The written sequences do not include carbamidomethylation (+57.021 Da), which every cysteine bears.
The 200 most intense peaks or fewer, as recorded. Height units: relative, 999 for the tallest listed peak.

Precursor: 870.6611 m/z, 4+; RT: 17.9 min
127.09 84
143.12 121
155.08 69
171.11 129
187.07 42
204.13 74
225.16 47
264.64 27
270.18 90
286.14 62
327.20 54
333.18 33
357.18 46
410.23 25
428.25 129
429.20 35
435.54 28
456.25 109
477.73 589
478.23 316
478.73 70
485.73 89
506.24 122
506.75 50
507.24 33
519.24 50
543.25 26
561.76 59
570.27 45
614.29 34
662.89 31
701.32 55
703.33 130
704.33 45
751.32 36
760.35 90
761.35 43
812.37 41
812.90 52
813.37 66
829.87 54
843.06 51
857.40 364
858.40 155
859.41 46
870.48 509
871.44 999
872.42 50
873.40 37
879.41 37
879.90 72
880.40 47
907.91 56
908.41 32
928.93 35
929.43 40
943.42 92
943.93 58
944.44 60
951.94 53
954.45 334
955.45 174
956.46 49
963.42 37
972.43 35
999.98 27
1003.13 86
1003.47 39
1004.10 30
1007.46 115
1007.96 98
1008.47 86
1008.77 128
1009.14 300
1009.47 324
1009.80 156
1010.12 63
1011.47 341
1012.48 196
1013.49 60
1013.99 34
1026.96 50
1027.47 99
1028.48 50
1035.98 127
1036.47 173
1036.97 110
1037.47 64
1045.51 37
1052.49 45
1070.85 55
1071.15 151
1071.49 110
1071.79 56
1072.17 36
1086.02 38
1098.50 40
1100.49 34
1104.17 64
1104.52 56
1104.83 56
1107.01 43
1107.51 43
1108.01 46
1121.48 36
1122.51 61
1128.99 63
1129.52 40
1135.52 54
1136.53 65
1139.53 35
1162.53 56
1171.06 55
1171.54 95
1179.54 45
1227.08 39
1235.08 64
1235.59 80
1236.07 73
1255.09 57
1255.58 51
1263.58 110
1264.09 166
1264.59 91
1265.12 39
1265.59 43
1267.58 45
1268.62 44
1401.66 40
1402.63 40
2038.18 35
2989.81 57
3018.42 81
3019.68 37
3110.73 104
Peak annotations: none made
Putative peptide: unassigned
Measured neutral mass: 3478.615 Da

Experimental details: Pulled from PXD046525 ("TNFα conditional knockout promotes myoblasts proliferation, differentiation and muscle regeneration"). The sample originates from Mus musculus. Experimental condition: material: primary myoblasts; genotype: floxed control (Tnf flox); time: 2 days differentiation; extract: nuclear protein fraction. Digest: trypsin. Recorded with HCD fragmentation (instrument: Orbitrap Exploris 480).